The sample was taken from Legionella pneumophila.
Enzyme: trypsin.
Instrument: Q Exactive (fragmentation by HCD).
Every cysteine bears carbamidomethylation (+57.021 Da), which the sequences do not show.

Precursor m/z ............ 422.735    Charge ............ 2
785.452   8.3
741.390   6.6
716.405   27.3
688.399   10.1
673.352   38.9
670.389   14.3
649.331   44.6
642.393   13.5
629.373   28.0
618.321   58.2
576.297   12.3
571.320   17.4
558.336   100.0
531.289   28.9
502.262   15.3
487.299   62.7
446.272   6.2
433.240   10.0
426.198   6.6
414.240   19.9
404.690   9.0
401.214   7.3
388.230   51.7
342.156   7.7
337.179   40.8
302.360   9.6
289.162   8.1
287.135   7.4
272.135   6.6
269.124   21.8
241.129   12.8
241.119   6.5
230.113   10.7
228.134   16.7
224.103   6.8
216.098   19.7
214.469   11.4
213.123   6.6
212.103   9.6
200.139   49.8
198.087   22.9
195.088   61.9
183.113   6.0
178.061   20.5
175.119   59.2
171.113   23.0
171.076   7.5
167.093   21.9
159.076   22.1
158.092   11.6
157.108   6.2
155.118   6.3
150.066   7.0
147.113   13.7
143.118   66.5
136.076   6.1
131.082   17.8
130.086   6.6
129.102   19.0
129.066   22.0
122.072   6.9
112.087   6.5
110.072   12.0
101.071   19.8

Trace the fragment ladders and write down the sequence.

At charge 2+, a precursor m/z of 422.735 gives a neutral mass of 843.455 Da.

y ladder, read from the C-terminal end, beginning with water plus a proton (19.018):
y1 175.119: +156.101 = R
y2 289.162: +114.043 = N
y3 388.230: +99.068 = V
y4 487.299: +99.069 = V
y5 558.336: +71.037 = A
y6 629.373: +71.037 = A
y7 716.405: +87.032 = S
Delta (MH+ - last y): 128.06 = maybe Q, or A + G; order not shown

Reading from the N-terminal end, the b series starts at a proton (1.007):
b? 129.066: +128.059 = maybe Q, or A + G; order not shown
b? 216.098: +87.032 = S
b? 287.135: +71.037 = A

Partial sequence: <gap 128.059>SAAVVNR.

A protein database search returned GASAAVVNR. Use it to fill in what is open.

- GA: calculated 128.059, observed 128.059
The whole peptide comes to 843.456 Da, against 843.455 measured.

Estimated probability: 0.99
Assigned peaks:
175.119  y1
289.162  y2
388.230  y3
487.299  y4
558.336  y5
629.373  y6
716.405  y7
129.066  b2
216.098  b3
287.135  b4
157.108  y1-H2O
158.092  y1-NH3
272.135  y2-NH3
198.087  b3-H2O
269.124  b4-H2O
101.071  a2
212.103  internal ASA-H2O
230.113  internal ASA
112.087  Imm-R-NH3
Another precursor seems to contribute: RLETAVR (2+), giving y4 446.272, b5 571.320, b6 670.389, y6 688.399